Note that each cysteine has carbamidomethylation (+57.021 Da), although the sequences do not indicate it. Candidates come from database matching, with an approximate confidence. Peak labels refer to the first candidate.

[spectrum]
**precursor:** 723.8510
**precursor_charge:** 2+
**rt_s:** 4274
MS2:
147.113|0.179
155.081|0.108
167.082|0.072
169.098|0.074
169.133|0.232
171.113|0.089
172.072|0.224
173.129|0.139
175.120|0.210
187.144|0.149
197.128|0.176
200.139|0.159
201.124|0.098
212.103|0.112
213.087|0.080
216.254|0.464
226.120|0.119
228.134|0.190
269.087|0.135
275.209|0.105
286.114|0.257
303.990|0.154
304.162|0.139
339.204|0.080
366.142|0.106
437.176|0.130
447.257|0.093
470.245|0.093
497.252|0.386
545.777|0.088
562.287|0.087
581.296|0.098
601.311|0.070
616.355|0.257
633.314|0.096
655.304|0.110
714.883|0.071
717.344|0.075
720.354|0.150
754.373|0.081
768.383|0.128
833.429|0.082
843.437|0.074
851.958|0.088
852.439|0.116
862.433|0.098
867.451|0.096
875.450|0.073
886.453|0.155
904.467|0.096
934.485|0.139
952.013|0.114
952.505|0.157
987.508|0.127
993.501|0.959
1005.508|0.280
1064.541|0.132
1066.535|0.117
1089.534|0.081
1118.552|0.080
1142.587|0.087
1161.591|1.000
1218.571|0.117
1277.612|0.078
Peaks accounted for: 175.12 y1, 655.30 y4, 768.38 y5, 993.50 y7, 497.25 y7++, 1064.54 y8, 1161.59 y9, 581.30 y9++, 172.07 b2, 286.11 b3, 269.09 b3-NH3, 366.14 b4-NH3, 437.18 b5-NH3, 339.20 int(PQI), 470.25 int(PQIM)
Candidates:
1. NGNPAPQIMWYR: 0.99
PTMs: none; Elemental formula: C65H95N19O17S; Mass error: +0.0 ppm; Intensity explained: 40%; Backbone bonds with an ion: 7 of 11; From protein: Basal cell adhesion molecule (BCAM, Q9MZ08); Position in protein: 176-187; Neutral mass: 1445.687 Da; Residues whose order the peaks leave open: N1-G2, P6-Q7, M9-Y11

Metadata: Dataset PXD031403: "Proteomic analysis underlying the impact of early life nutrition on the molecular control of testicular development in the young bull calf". The sample was obtained from Bos taurus. Recorded for this sample: material: testes parenchyma. The proteins underwent trypsin digestion. Note that the data were acquired on Q Exactive with HCD fragmentation.